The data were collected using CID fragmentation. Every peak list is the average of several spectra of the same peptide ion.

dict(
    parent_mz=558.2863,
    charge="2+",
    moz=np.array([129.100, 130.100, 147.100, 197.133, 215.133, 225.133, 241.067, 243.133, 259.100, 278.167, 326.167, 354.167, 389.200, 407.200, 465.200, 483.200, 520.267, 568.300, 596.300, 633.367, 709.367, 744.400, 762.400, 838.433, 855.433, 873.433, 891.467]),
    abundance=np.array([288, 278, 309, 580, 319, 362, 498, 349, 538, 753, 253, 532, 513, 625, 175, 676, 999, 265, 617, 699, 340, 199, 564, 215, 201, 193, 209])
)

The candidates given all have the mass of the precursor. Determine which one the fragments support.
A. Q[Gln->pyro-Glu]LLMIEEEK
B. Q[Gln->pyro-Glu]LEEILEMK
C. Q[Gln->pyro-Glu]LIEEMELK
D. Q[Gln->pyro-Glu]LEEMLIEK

The answer is B, Q[Gln->pyro-Glu]LEEILEMK.

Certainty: 99%
Peak annotations: [(407.200, "y3"), (520.267, "y4"), (633.367, "y5"), (762.400, "y6"), (891.467, "y7"), (354.167, "b3"), (483.200, "b4"), (596.300, "b5"), (709.367, "b6"), (838.433, "b7"), (129.100, "y1-18"), (389.200, "y3-18"), (744.400, "y6-18"), (873.433, "y7-18"), (465.200, "b4-18"), (197.133, "a2"), (326.167, "a3"), (568.300, "a5"), (243.133, "internal-LE")]